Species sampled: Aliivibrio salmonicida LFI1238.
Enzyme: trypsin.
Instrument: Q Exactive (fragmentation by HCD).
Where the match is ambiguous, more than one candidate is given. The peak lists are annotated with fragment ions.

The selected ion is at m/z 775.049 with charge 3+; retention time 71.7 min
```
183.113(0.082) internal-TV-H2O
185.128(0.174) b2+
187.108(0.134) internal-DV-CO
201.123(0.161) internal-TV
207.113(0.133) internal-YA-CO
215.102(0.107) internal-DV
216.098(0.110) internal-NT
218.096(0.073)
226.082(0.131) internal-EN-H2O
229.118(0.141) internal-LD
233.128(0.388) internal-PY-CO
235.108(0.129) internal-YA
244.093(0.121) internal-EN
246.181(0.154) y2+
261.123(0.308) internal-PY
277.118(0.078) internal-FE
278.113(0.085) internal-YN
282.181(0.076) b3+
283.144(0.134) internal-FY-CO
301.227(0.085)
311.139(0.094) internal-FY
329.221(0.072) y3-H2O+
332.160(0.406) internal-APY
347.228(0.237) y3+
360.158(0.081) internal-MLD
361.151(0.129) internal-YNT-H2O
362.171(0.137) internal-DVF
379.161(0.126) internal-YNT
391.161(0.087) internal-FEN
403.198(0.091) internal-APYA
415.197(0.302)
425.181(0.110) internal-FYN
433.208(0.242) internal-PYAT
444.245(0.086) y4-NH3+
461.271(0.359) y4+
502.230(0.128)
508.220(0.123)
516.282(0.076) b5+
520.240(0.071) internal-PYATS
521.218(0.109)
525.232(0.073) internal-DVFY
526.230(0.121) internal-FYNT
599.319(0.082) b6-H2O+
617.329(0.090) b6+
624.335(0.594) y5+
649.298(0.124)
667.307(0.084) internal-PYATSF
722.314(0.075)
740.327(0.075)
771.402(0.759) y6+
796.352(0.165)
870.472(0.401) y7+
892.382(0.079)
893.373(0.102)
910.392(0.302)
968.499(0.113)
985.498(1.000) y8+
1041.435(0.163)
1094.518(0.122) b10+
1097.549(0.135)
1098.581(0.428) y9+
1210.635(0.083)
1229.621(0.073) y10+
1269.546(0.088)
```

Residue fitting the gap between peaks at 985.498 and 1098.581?
The two peaks differ by 113.083; this matches leucine or isoleucine (L/I), residue mass 113.084.

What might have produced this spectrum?
IAPYATSFENMLDVFYNTVK
Probability correct: 99%

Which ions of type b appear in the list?
b2, b3, b5, b6 and b10.